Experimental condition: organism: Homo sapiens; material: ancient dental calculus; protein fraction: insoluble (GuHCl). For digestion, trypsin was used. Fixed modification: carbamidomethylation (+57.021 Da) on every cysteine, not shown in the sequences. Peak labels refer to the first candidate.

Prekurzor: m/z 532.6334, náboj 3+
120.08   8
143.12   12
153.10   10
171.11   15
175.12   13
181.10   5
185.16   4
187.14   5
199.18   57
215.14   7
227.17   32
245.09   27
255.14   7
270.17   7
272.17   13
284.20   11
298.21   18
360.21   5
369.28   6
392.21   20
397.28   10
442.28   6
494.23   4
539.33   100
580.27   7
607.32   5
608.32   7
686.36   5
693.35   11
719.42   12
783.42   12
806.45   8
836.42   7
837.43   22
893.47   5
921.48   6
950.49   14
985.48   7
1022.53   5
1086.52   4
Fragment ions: 175.12 y1, 185.16 a2, 255.14 y2-NH3, 270.17 y5++, 272.17 y2, 284.20 b3, 360.21 y7-CH4SO++, 392.21 y7++, 442.28 y4, 539.33 y5, 607.32 y11++, 686.36 y6, 719.42 y7-CH4SO, 783.42 y7, 806.45 y8-CH4SO
Matches:
  IVAVLTESPM(ox)PGIPR, confident
Modified residues: oxidation on M10
Calculated monoisotopic mass: 1594.8753 Da
Precursor mass error: +1.9 ppm
Backbone bonds with an ion: 8 of 14
Measured neutral mass: 1594.878 Da
Residues whose order the peaks leave open: I1-A3, L5-S8, G12-I13